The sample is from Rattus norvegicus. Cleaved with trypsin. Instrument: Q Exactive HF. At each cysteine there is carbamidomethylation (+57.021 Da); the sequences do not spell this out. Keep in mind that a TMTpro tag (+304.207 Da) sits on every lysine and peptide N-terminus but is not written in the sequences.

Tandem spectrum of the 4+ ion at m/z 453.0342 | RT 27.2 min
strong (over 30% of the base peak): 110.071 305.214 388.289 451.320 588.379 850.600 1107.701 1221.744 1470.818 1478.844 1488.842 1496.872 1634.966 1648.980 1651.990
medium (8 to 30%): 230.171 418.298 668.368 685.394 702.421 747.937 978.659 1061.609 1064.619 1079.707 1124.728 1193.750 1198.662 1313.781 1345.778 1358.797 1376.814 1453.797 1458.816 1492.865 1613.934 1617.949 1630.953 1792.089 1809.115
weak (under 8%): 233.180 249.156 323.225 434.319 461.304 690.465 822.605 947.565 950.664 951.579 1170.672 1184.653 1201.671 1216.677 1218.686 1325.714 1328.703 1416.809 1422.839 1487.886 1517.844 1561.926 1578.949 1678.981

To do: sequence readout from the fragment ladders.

The precursor, m/z 453.0342 with charge state 4+, has neutral mass 1808.108 Da.

Take water plus a proton (19.018) as the start and read the y series from the C-terminus:
y1 451.320: +432.302 = K(+304.21)
y2 588.379: +137.059 = H
y3 702.421: +114.042 = N
MH+ - last y ion: 1106.69 = a gap (residues unknown)

The b ladder begins at 1.007 (a proton) and is read from the N-terminus:
b1 418.298: +417.291 = L/I with the terminal +304.21
b2 850.600: +432.302 = K(+304.21)
b3 978.659: +128.059 = Q
b4 1107.701: +129.042 = E
b5 1221.744: +114.043 = N
b6 1358.797: +137.053 = H
Gap from the last b ion to MH+ - H2O: 432.31 = K(+304.21)

The spectrum is assigned to LKQENHK, calculated mass 1808.109 Da. The masses do not tell L from I, so that choice is not read from the ladders.

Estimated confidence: secure, 99%
Peak identities: 451.32 -> y1, 588.38 -> y2, 702.42 -> y3, 418.30 -> b1, 850.60 -> b2, 978.66 -> b3, 1107.70 -> b4, 1221.74 -> b5, 1358.80 -> b6, 685.39 -> y3-NH3, 822.61 -> a2, 950.66 -> a3, 1079.71 -> a4, 1193.75 -> a5, 1809.12 -> precursor, 110.07 -> imm(H), 305.21 -> intact tag